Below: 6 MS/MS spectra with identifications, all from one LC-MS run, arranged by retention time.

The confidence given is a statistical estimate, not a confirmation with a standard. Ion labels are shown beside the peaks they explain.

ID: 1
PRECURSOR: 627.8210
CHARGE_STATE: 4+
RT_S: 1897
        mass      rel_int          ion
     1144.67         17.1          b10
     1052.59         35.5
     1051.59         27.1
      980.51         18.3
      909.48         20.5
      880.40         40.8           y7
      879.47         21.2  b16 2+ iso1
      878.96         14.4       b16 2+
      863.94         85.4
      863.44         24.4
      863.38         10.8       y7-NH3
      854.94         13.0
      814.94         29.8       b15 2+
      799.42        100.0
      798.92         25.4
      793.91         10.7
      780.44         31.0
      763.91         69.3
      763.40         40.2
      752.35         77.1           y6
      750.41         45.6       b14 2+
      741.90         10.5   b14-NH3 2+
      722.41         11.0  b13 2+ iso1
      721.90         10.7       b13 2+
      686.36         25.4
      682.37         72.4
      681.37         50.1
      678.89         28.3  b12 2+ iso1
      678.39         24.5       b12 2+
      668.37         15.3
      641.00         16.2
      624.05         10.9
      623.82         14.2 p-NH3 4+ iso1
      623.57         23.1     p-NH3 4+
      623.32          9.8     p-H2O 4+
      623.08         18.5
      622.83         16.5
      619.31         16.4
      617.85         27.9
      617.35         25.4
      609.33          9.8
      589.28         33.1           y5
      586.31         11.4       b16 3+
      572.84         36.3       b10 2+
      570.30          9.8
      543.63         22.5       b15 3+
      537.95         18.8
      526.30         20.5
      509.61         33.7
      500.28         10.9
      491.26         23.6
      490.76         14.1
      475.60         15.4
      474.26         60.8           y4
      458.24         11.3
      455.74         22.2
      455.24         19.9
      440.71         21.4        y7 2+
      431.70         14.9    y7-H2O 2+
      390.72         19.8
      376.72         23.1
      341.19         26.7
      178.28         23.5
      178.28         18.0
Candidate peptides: {"KNTSKPIIVYPNSGEQYDPETK": "90%"}
PTMs: none; Precursor error: +0.2 ppm; Precursor neutral mass: 2507.255 Da; Stretches of unproven order: K1-Y10, P11-N12, P19-K22

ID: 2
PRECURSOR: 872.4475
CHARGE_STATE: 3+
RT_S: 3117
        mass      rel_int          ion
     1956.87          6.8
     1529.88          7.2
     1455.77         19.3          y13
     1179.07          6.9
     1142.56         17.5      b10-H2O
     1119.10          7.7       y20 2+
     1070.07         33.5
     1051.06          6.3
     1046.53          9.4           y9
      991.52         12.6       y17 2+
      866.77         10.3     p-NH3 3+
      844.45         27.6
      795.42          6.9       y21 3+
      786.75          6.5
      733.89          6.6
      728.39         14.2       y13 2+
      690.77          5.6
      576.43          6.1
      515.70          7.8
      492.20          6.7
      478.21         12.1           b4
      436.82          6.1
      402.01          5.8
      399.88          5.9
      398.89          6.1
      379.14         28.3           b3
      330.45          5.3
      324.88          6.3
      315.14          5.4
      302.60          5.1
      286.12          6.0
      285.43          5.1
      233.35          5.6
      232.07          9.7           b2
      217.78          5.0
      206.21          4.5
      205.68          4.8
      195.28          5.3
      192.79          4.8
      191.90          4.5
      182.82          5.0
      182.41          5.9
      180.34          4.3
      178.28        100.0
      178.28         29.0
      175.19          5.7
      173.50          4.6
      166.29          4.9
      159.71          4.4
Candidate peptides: {"C[+71.0371]GFVGVFNKHPLAQTADQEELIK": "90%"}
Precursor neutral mass: 2614.321 Da

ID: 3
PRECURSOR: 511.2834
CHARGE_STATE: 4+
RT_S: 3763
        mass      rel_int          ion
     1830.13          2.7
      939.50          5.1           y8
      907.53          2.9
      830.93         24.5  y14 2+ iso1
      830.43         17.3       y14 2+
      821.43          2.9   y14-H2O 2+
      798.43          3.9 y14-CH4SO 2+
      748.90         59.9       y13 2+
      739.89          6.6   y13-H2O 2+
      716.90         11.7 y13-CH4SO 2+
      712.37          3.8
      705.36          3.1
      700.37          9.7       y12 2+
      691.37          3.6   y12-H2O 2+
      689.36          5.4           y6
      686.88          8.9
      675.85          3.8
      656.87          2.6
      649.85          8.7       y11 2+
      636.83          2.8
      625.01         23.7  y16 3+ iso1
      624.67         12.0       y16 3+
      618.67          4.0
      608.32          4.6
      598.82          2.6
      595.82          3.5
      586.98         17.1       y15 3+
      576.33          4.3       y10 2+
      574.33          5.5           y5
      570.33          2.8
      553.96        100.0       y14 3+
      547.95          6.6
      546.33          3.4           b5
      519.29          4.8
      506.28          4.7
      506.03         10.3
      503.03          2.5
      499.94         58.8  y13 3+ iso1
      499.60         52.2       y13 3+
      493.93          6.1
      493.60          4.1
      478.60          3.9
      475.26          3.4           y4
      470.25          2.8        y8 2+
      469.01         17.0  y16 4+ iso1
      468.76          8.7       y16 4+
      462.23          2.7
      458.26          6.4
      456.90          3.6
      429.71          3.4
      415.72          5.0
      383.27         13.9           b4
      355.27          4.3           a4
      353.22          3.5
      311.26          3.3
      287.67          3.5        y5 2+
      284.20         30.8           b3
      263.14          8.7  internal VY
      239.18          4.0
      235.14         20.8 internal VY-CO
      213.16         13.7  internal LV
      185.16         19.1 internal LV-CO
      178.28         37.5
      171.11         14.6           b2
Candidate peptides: {"GLLVYPTM(+15.99)VLHLDVGRDK": "99%"}
PTMs: oxidation on M8; Precursor error: +0.7 ppm; Precursor neutral mass: 2041.104 Da; Stretches of unproven order: G1-L2, V9-L10, H11-L12, G15-K18

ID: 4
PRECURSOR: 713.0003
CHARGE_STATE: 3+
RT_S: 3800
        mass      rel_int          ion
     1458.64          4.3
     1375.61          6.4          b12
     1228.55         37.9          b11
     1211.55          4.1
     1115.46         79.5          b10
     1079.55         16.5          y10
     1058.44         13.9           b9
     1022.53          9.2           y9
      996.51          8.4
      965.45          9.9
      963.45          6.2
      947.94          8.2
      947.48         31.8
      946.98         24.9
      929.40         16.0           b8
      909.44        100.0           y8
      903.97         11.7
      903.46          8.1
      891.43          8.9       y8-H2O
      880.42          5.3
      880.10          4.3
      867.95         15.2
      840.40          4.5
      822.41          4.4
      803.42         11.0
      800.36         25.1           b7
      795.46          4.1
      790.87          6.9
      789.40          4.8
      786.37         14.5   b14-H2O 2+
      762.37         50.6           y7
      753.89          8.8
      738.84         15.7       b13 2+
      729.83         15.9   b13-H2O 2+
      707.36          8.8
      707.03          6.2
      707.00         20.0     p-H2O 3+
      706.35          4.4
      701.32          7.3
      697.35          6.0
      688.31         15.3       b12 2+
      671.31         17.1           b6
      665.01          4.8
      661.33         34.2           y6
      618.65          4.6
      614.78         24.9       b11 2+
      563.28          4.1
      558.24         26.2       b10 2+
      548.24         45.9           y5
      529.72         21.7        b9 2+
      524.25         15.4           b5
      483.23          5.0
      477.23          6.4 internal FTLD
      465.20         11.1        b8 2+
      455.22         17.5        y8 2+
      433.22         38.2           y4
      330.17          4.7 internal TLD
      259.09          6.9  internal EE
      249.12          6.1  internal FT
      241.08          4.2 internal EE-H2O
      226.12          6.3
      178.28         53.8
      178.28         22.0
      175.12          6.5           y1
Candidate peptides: {"HVTDAFEEEGIFTLDGSNR": "99%"}
PTMs: none; Precursor error: +1.4 ppm; Precursor neutral mass: 2135.979 Da; Stretches of unproven order: H1-A5, G16-N18

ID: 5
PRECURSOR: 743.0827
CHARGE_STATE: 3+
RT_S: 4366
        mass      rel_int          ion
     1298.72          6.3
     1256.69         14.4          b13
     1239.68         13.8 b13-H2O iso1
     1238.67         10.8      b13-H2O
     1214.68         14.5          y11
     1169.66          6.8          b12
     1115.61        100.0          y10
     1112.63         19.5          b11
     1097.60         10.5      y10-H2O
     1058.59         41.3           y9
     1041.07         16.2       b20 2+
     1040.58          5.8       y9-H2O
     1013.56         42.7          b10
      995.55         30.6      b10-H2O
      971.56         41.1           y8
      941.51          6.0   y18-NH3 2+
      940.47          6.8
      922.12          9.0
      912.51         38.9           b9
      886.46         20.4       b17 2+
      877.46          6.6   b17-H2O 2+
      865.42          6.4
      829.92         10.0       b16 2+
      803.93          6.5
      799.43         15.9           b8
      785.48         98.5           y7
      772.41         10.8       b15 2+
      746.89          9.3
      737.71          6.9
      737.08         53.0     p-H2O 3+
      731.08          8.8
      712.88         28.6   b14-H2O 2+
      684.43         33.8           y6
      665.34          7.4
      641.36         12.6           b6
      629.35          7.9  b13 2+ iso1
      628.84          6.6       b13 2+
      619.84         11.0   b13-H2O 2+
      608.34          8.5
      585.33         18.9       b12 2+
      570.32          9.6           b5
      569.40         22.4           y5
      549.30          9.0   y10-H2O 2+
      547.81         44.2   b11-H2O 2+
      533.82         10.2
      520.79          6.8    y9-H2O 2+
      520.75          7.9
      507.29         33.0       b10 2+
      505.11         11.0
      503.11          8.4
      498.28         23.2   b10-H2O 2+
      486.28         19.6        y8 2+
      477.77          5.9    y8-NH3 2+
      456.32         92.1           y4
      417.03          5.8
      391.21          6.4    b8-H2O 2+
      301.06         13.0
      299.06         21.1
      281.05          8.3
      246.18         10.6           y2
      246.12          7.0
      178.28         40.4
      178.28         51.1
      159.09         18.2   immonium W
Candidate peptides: {"KAEQIATGLTVGSWTDLPLVK": "99%"}
PTMs: none; Precursor error: +0.1 ppm; Precursor neutral mass: 2226.226 Da; Stretches of unproven order: K1-I5, T7-G8, P18-L19

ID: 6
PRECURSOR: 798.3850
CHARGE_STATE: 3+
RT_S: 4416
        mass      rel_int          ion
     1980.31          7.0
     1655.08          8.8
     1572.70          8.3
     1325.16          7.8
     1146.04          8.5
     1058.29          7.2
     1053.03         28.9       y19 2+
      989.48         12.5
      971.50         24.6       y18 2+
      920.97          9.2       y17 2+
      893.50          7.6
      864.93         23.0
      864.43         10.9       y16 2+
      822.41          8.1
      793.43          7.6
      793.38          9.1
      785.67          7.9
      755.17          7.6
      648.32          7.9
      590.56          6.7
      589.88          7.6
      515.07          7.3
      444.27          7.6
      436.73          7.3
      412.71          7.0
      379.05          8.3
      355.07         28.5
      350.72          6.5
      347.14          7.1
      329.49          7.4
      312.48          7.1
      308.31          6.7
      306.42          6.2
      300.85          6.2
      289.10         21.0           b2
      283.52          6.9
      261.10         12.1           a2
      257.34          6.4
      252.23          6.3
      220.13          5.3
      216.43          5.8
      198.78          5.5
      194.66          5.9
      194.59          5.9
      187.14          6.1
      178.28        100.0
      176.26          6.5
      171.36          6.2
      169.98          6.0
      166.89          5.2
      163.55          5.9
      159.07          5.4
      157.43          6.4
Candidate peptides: {"NC[+71.0371]YTLDEALAAGVEYYSVGRK": "90%"}
Precursor neutral mass: 2392.133 Da

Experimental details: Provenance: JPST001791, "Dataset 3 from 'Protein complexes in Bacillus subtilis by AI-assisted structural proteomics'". Sample organism: Bacillus subtilis subsp. subtilis str. 168. Cells crosslinked in suspension with DSSO, lysed; soluble proteome fractionated by protein SEC into pools; tryptic digestion; crosslinked peptides enriched by SCX and separated by peptide SEC; Orbitrap Fusion Lumos or Q Exactive HF LC-MS/MS. The digesting enzyme was trypsin. The instrument was Orbitrap Fusion Lumos.